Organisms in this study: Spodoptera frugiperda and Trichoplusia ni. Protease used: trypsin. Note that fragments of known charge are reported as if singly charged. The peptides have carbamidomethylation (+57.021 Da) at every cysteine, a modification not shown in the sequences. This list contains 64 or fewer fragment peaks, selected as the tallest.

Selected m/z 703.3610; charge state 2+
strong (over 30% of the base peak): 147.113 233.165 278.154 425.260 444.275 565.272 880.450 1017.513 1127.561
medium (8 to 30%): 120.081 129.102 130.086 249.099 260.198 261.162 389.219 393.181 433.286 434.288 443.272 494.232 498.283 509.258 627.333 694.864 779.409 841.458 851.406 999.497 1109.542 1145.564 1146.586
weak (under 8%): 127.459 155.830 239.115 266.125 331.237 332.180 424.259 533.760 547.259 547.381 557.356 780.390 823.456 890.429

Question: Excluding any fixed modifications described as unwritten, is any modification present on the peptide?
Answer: No, nothing to report.

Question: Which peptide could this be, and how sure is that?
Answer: FIQHTTLATDMK (confidence 99%)

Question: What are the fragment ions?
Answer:
120.08  imm F
129.10  y1-H2O
130.09  y1-NH3
147.11  y1
233.17  a2
239.12  int. HT
261.16  b2
266.13  int. QH
278.15  y2
389.22  b3
393.18  y3
494.23  y4
509.26  y9 2+
547.26  y5-H2O
565.27  y5
627.33  b5
694.86  parent-NH3 2+
779.41  y7
823.46  b7-H2O
841.46  b7
880.45  y8
999.50  y9-H2O
1017.51  y9
1127.56  y10-H2O
1145.56  y10